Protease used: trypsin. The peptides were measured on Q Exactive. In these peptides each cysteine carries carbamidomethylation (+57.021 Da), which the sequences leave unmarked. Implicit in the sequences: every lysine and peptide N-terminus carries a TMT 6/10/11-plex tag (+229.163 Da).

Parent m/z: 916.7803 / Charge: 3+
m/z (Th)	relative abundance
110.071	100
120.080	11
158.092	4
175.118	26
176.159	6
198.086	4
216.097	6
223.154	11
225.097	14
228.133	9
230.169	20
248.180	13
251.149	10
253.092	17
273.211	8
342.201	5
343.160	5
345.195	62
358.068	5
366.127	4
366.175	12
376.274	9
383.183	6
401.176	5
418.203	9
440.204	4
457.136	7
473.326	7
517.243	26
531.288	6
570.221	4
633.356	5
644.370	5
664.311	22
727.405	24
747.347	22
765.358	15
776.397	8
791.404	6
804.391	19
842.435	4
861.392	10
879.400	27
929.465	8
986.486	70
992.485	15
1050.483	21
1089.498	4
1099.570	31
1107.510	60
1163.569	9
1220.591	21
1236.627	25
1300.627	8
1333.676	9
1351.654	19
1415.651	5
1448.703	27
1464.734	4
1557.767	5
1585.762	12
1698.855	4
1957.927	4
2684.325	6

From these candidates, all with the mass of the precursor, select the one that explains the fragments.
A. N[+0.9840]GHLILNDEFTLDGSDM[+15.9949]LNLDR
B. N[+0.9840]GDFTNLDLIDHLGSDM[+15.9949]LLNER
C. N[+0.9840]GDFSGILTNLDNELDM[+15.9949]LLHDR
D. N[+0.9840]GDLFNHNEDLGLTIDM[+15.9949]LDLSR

B, which is N[+0.9840]GDFTNLDLIDHLGSDM[+15.9949]LLNER.

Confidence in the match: 99%
Assignments:
y1 175.118
y3 418.203
y4 531.288
y5 644.370
y6 791.404
y9 1050.483
y10 1163.569
y11 1300.627
y12 1415.651
b1 345.195
b3 517.243
b4 664.311
b5 765.358
b6 879.400
b7 992.485
b8 1107.510
b9 1220.591
b10 1333.676
b11 1448.703
b12 1585.762
b13 1698.855
b16 1957.927
y1-NH3 158.092
y3-NH3 401.176
y6-CH4SO 727.405
y7-CH4SO 842.435
y8-CH4SO 929.465
y9-CH4SO 986.486
y10-CH4SO 1099.570
y11-CH4SO 1236.627
y12-CH4SO 1351.654
y13-CH4SO 1464.734
b5-H2O 747.347
b6-H2O 861.392
b8-H2O 1089.498
a12 1557.767
int TN-H2O 198.086
int TN 216.097
int HL-CO 223.154
int DH-CO 225.097
int NL 228.133
int HL 251.149
int DH 253.092
int LDL 342.201
int NLD 343.160
int IDH 366.175
imm. H 110.071
imm. F 120.080
intact tag 230.169